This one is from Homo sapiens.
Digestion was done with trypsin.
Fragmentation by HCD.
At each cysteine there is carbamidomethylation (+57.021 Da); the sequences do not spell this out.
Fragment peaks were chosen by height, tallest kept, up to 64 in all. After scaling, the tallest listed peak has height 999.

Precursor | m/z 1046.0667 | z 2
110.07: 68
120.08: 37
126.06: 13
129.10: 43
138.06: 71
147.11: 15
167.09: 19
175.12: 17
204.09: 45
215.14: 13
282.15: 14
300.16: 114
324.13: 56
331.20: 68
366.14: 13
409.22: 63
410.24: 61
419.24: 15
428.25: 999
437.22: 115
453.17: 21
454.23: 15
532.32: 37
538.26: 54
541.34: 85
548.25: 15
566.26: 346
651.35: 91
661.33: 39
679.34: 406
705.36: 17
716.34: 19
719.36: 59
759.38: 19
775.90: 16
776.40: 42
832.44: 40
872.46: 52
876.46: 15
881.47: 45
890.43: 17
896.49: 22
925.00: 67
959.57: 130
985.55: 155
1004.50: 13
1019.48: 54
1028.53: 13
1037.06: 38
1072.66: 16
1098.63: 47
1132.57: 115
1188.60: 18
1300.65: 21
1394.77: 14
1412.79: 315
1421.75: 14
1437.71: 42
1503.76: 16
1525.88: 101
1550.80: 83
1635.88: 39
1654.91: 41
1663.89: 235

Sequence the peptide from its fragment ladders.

A neutral mass of 2090.119 Da follows from the precursor at m/z 1046.0667 with charge 2+.

y ions in order from the C-terminus, measured from water plus a proton (19.018):
y1 147.11: +128.09 = K
y3 331.20: +184.09 = a gap (could be P + S, in either order)
y4 428.25: +97.05 = P
y5 541.34: +113.09 = L/I
y? 959.57: +418.23 = an open gap
y? 1072.66: +113.09 = L/I
y? 1412.79: +340.13 = an open gap
y? 1525.88: +113.09 = L/I
y? 1654.91: +129.03 = E
From the last y ion to the whole peptide (MH+): 436.22 = an open gap

b series | from N-terminus | start H+ (1.007):
b? 300.16: +299.15 = a gap (could be L/I + W, in either order)
b? 437.22: +137.06 = H
b? 566.26: +129.04 = E
b? 679.34: +113.08 = L/I
b? 776.40: +97.06 = P
b? 890.43: +114.03 = N
b? 1019.48: +129.05 = E
b? 1132.57: +113.09 = L/I
b? 1300.65: +168.08 = a gap (could be A + P, in either order)
b? 1437.71: +137.06 = H
b? 1550.80: +113.09 = L/I
b? 1663.89: +113.09 = L/I

Partial sequence: <gap 299.15>HELPNEL<gap 168.08>HLLP<gap 184.09>K. L = Leu or Ile.

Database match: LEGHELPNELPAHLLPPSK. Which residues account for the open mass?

299.15 = LEG (calculated 299.148)
168.08 = PA (calculated 168.090)
184.09 = PS (calculated 184.085)
Peptide mass: 2090.116 Da (calculated).

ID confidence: confident
Fragment ions: 110.07 is immonium H | 129.10 is y1-H2O | 147.11 is y1 | 215.14 is a2 | 282.15 is b3-H2O | 300.16 is b3 | 324.13 is int. EGH | 331.20 is y3 | 409.22 is a4 | 410.24 is y4-H2O | 419.24 is int. LPAH | 428.25 is y4 | 437.22 is b4 | 453.17 is int. EGHE | 454.23 is int. ELPN | 532.32 is int. PAHLL | 538.26 is a5 | 541.34 is y5 | 548.25 is b5-H2O | 566.26 is b5 | 651.35 is a6 | 661.33 is b6-H2O | 679.34 is b6 | 719.36 is b13^2 | 775.90 is b14^2 | 776.40 is b7 | 832.44 is b15^2 | 872.46 is b16-NH3^2 | 890.43 is b8 | 896.49 is y16^2 | 925.00 is y17^2 | 959.57 is y9 | 1019.48 is b9 | 1037.06 is parent-H2O^2 | 1072.66 is y10 | 1132.57 is b10 | 1300.65 is b12 | 1394.77 is y13-H2O | 1412.79 is y13 | 1437.71 is b13 | 1525.88 is y14 | 1550.80 is b14 | 1635.88 is a15 | 1654.91 is y15 | 1663.89 is b15